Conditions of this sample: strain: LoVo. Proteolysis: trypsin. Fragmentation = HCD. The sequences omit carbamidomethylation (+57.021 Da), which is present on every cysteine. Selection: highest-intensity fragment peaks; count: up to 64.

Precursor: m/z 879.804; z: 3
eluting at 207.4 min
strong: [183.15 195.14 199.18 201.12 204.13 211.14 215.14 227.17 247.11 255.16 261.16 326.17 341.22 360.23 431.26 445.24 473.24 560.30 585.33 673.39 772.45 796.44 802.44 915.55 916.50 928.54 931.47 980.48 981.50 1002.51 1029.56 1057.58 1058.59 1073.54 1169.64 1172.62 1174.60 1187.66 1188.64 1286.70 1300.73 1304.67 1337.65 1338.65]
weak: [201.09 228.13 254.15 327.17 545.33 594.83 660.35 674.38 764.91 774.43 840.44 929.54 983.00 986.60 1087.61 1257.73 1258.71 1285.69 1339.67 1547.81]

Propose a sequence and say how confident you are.
[+43.0058]-TAQPHPKLLGTIYTAAEEIEAVGGK (95%)

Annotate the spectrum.
LL-CO internal at 199.18; AE internal at 201.09; y2 at 204.13; TI internal at 215.14; LL internal at 227.17; AVG internal at 228.13; y3 at 261.16; y4 at 360.23; y5 at 431.26; y6 at 560.30; b11-H2O++ at 585.33; y7 at 673.39; b14-NH3++ at 774.43; y8 at 802.44; b8 at 916.50; y9 at 931.47; b18++ at 983.00; y10 at 1002.51; b9 at 1029.56; y11 at 1073.54; b11-H2O at 1169.64; y12 at 1174.60; b11 at 1187.66; b12 at 1300.73; y13 at 1337.65; y13 isotope at 1338.65; b14-NH3 at 1547.81